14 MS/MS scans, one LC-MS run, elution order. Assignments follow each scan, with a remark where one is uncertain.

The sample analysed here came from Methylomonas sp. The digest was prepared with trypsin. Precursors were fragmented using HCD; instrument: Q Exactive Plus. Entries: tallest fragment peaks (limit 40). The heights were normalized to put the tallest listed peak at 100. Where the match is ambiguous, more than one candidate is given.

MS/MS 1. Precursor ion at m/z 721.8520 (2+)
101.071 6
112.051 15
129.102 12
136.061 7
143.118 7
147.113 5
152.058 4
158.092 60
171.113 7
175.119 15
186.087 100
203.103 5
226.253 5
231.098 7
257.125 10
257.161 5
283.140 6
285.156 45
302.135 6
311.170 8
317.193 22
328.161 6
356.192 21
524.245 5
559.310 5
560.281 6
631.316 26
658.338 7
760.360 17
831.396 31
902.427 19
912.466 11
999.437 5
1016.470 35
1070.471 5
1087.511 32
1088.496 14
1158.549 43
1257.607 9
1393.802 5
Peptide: [Carbamidomethyl]-GAVAANAAEAQDAAR
Probability correct: 70%
Matched peaks:
Q immonium	101.07
internal-AV-CO	143.12
a2	158.09
internal-AV	171.11
y1	175.12
b2	186.09
internal-AAN	257.13
a3	257.16
b3	285.16
y3	317.19
internal-AANA	328.16
b4	356.19
b6-NH3	524.25
y5	560.28
y6	631.32
y7	760.36
y8	831.40
y9	902.43
y10	1016.47
y11	1087.51
y12	1158.55
y13	1257.61

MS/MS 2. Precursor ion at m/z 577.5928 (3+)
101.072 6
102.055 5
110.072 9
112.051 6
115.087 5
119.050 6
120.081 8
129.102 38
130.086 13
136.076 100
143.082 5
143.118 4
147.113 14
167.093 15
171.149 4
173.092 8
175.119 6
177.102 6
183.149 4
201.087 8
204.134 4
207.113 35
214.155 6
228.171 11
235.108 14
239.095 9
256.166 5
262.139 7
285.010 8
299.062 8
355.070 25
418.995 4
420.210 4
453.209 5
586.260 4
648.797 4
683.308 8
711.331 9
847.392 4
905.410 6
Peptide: YAAEYDLH[Carbamidomethyl]YQSADK
Probability correct: 90%
Theoretical neutral mass: 1729.7584 Da | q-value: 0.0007
Matched peaks:
Q immonium	101.07
E immonium	102.06
H immonium	110.07
internal-AA-CO	115.09
y1-H2O	129.10
y1-NH3	130.09
Y immonium	136.08
internal-AA	143.08
y1	147.11
y3 2+	167.09
internal-AE-CO	173.09
internal-AE	201.09
a2	207.11
b2	235.11
y2	262.14
y4	420.21
y7 2+	453.21
internal-YDLH[Carbamidomethyl]	586.26
y10 2+	648.80
y6	711.33
y7	905.41

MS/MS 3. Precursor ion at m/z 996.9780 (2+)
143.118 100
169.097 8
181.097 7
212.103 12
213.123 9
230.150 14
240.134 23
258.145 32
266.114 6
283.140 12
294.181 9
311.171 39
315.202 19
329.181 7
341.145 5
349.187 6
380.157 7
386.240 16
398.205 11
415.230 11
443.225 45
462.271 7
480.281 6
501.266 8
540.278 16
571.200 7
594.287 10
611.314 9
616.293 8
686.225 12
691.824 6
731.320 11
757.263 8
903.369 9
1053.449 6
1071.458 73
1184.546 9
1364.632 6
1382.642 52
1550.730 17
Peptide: [Carbamidomethyl]-ISANPAPTLPAGDDDDAPAK
Probability correct: 75%
Matched peaks:
a1	143.12
internal-PA	169.10
internal-NP	212.10
a2	230.15
b2-H2O	240.13
b2	258.15
internal-ANP	283.14
b3-H2O	311.17
y3	315.20
b3	329.18
internal-PAGD	341.15
y4	386.24
a4	415.23
b4	443.23
internal-PAPTL	480.28
y5	501.27
b5	540.28
internal-PAGDDD	571.20
b6-NH3	594.29
b6	611.31
y6	616.29
y14 2+	691.82
y7	731.32
y9	903.37
y11-H2O	1053.45
y11	1071.46
y12	1184.55
y14-H2O	1364.63
y14	1382.64
y16	1550.73

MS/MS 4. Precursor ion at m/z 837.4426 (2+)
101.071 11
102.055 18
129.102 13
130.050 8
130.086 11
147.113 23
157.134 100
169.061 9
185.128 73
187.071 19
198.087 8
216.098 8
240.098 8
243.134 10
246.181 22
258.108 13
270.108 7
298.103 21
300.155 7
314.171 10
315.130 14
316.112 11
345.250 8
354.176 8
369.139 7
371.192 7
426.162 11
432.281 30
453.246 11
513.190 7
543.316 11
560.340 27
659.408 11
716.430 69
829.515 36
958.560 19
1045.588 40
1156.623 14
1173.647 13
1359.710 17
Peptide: ALEGEQSEIGVQSVVK picked at isotope +1
Probability correct: 99%
Theoretical neutral mass: 1671.8679 Da | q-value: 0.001
Matched peaks:
Q immonium	101.07
E immonium	102.06
y1-H2O	129.10
y1-NH3	130.09
y1	147.11
a2	157.13
internal-EG-H2O	169.06
b2	185.13
internal-EG	187.07
internal-QS-H2O	198.09
internal-QS	216.10
internal-EQ-H2O	240.10
internal-LE	243.13
y2	246.18
internal-EQ	258.11
internal-EGE-H2O	298.10
internal-LEG	300.16
b3	314.17
internal-GEQ	315.13
internal-EGE	316.11
y3	345.25
b4	371.19
y4	432.28
y5-NH3	543.32
y5	560.34
y6	659.41
y7	716.43
y8	829.52
y9	958.56
y10	1045.59
y11-NH3	1156.62
y11	1173.65
y13	1359.71

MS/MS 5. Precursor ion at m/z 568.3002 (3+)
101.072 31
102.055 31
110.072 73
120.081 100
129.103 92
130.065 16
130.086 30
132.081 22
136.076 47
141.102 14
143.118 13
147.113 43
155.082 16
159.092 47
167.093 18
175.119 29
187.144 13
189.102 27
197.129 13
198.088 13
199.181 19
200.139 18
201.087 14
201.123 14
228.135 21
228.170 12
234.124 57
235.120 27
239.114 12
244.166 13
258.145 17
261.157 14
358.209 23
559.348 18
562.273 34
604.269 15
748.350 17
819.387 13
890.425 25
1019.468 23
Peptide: TKN[Deamidated]AAEAENTLAEIVK
Probability correct: 30%
Competing matches: TKNAAEAEN[Deamidated]TLAEIVK (prob. 25%)
The peaks do not settle the modification site.
Matched peaks, taking the likeliest candidate:
E immonium	102.06
y1-H2O	129.10
y1-NH3	130.09
y1	147.11
y2-H2O	228.17
b5-H2O 2+	235.12
y5	559.35

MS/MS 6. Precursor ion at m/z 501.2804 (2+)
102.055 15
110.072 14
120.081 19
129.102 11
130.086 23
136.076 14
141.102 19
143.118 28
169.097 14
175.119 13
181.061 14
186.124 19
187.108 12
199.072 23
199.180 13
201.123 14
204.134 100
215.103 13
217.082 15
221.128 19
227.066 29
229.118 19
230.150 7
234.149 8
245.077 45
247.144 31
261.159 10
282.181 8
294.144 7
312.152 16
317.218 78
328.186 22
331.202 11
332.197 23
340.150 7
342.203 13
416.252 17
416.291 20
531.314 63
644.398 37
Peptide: unidentified

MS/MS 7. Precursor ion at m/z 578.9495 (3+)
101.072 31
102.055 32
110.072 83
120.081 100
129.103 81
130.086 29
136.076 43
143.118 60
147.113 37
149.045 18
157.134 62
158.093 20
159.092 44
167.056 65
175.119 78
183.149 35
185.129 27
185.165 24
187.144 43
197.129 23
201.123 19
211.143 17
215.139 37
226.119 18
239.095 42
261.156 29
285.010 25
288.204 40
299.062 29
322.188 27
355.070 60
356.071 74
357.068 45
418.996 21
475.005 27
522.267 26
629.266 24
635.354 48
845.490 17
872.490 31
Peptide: AFHSADMEPILAEFR picked at isotope +1
Probability correct: 99%
Theoretical neutral mass: 1732.8243 Da | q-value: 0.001
Matched peaks:
E immonium	102.06
H immonium	110.07
F immonium	120.08
y1-NH3	158.09
y1	175.12
y3 2+	226.12
y2	322.19
y4	522.27
b6	629.27
y5	635.35
y7	845.49

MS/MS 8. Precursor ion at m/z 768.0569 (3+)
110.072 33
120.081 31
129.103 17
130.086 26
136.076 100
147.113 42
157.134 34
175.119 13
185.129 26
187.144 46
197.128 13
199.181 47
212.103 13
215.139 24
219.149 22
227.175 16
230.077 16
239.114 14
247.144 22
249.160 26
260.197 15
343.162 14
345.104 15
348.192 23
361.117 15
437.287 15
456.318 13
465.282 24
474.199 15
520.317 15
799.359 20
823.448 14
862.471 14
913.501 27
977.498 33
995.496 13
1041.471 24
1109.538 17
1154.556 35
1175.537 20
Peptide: ALYITINDMILNQGTAHEER
Probability correct: 90%
Theoretical neutral mass: 2301.1423 Da | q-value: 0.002
Matched peaks:
H immonium	110.07
Y immonium	136.08
a2	157.13
y1	175.12
b2	185.13
internal-IND	343.16
b3	348.19
internal-NDM	361.12
internal-INDM	474.20
y9	1041.47
y10	1154.56

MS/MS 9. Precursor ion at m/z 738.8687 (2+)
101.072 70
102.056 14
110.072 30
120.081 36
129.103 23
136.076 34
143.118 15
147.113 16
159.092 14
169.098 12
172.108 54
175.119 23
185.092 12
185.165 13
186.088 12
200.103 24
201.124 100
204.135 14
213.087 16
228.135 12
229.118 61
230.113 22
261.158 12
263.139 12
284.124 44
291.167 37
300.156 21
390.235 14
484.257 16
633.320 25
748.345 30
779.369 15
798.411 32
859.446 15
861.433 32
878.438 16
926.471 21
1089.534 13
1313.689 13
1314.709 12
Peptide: DLADSLLDGADVSGK picked at isotope +1
Probability correct: 99%
Theoretical neutral mass: 1474.7151 Da | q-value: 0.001
Matched peaks:
y1-H2O	129.10
y1	147.11
a2	201.12
y2	204.14
b2	229.12
y3	291.17
b3	300.16
y4	390.24
y7	633.32
y8	748.35
y9	861.43

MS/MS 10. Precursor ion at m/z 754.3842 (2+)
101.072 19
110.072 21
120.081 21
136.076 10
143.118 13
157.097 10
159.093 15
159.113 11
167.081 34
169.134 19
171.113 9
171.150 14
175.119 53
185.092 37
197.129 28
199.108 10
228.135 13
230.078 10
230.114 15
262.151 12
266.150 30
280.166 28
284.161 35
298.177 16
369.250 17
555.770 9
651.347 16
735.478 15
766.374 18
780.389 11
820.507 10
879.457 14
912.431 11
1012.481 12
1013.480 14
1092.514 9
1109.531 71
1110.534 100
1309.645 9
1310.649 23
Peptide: VPSLPTMTFELDR picked at isotope +2
Probability correct: 90%
Theoretical neutral mass: 1504.7596 Da | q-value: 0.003
Matched peaks:
F immonium	120.08
a2	169.13
y1	175.12
b2	197.13
b3-H2O	266.15
internal-PSL-H2O	280.17
b3	284.16
internal-PSL	298.18
y6	780.39
y8	1012.48
y8 13C	1013.48
y9-NH3	1092.51
y9	1109.53
y9 13C	1110.53
y11	1309.65
y11 13C	1310.65

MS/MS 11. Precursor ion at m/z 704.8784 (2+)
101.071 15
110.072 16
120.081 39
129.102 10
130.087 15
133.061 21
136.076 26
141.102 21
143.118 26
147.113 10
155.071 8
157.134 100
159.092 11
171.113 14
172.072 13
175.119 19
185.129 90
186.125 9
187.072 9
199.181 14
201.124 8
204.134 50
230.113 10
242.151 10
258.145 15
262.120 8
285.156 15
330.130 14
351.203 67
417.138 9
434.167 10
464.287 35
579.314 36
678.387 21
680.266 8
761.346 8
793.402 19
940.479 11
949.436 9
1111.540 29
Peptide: unidentified

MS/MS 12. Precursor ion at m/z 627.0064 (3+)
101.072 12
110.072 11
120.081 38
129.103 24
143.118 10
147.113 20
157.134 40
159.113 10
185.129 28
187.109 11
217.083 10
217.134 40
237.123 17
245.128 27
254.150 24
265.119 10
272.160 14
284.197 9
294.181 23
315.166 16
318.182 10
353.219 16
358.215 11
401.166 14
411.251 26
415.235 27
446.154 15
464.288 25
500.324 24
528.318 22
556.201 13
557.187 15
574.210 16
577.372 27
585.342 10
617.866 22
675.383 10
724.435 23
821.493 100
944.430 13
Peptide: ALSVQSENDIPFLGLFK picked at isotope +1
Probability correct: 99%
Theoretical neutral mass: 1876.9935 Da | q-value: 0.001
Matched peaks:
Q immonium	101.07
F immonium	120.08
y1-H2O	129.10
y1	147.11
a2	157.13
internal-SV-CO	159.11
b2	185.13
internal-SV	187.11
internal-SE	217.08
internal-PF-CO	217.13
internal-PF	245.13
b3-H2O	254.15
b3	272.16
internal-LGL	284.20
y2	294.18
internal-SVQ	315.17
internal-FLG	318.18
b4-H2O	353.22
internal-IPF	358.22
y7 2+	411.25
internal-PFLG	415.24
internal-SEND	446.15
y4	464.29
internal-PFLGL	528.32
y5	577.37
internal-PFLGLF	675.38
y6	724.44
y7	821.49
b9	944.43

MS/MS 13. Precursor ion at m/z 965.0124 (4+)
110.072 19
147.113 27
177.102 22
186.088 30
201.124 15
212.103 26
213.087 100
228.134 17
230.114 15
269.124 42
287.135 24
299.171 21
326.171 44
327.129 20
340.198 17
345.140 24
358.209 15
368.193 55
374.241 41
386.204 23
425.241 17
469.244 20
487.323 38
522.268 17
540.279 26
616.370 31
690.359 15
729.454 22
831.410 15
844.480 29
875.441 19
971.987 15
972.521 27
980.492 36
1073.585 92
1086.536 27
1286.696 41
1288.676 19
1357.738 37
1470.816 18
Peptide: GAGTVTAGDIELPHNVEIANPDLVIANVTQDIELNIK picked at isotope +3
Probability correct: 90%
Theoretical neutral mass: 3853.0109 Da
Matched peaks:
H immonium	110.07
y1	147.11
b3	186.09
internal-TV	201.12
internal-NP	212.10
internal-PD	213.09
internal-LN	228.13
internal-TQ	230.11
b4-H2O	269.12
b4	287.14
internal-IAN	299.17
internal-PDL	326.17
internal-NPD	327.13
internal-TQD	345.14
a5	358.21
b5-H2O	368.19
y3	374.24
b5	386.20
internal-PDLV	425.24
b6-H2O	469.24
y4	487.32
b7-H2O	540.28
y5	616.37
internal-PHNVEI	690.36
y6	729.45
b17 2+	831.41
y7	844.48
b20-NH3 2+	971.99
b20 2+	980.49
y9	1073.59
b22 2+	1086.54
y11	1286.70
y12	1357.74
y13	1470.82

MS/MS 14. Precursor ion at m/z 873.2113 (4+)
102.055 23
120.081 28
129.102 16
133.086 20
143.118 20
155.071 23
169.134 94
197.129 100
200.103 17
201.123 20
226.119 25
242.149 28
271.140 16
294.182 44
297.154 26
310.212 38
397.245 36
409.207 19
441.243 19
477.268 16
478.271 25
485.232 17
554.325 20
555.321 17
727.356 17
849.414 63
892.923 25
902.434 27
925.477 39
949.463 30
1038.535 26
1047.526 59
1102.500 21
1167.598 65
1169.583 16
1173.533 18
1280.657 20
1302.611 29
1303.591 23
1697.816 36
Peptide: AGLAQLQQDIELIPVLSPQAVEAAEHDLQDFK picked at isotope +3
Probability correct: 90%
Theoretical neutral mass: 3485.8042 Da
Matched peaks:
E immonium	102.06
F immonium	120.08
y1-H2O	129.10
internal-PV-CO	169.13
internal-PV	197.13
internal-AQ	200.10
internal-LS	201.12
internal-PQ	226.12
b3	242.15
y2	294.18
internal-PQA	297.15
internal-IPV	310.21
internal-PVLS	397.25
y3	409.21
b5	441.24
internal-LQQD	485.23
b6	554.33
y15 2+	849.41
y16 2+	892.92
y7	902.43
b9	925.48
y17 2+	949.46
y19-H2O 2+	1038.54
y19 2+	1047.53
y9	1102.50
b11	1167.60
y10	1173.53
y11	1302.61
y15	1697.82